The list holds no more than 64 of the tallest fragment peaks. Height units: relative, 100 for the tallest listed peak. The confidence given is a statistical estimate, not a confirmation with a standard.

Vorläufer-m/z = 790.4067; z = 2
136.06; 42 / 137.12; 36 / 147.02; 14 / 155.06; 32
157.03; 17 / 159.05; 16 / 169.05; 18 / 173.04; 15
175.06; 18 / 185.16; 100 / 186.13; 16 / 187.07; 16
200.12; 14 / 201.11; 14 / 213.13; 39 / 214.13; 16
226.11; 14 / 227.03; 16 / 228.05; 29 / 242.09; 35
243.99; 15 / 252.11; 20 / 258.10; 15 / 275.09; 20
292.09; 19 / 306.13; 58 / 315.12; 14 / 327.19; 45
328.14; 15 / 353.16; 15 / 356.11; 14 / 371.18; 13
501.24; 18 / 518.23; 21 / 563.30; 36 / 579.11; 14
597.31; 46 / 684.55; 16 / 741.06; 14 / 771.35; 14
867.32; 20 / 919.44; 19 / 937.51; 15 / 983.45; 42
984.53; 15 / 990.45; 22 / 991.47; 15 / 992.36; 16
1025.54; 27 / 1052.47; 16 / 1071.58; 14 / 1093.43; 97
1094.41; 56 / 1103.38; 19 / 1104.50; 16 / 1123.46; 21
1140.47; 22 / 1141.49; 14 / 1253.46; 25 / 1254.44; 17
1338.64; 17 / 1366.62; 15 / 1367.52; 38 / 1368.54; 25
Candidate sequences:
  VINIDFR[Label:13C(6)15N(4)]DPEESK[Label:13C(6)15N(2)] (99%)
PTMs: a heavy SILAC label on R7 and a heavy SILAC label on K13
Mass error: -1.3 ppm
Matched intensity: 41%
Backbone bonds with an ion: 9 of 12
Source protein: Prolyl endopeptidase (PREP, P48147)
Location: 313-325
Precursor neutral mass: 1578.799 Da
Stretches of unproven order: F6-D8, P9-E10
Fragment matches:
  155.06 y1
  185.16 a2
  213.13 b2
  242.09 y2
  327.19 b3
  353.16 y3-H2O
  371.18 y3
  597.31 y5
  684.55 y11²⁺
  741.06 y12²⁺
  983.45 b8
  984.53 b8 M+1
  1025.54 y8
  1052.47 a9
  1123.46 y9-NH3
  1140.47 y9
  1141.49 y9 M+1
  1253.46 y10
  1254.44 y10 M+1
  1338.64 b11
  1367.52 y11
  1368.54 y11 M+1

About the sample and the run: The origin of the sample is Homo sapiens. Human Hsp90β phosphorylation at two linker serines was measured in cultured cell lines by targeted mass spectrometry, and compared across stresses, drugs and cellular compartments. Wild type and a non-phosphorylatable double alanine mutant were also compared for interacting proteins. The experiment used Orbitrap Fusion as its mass spectrometer. Fragments were measured at unit resolution, so match them within 0.5 m/z.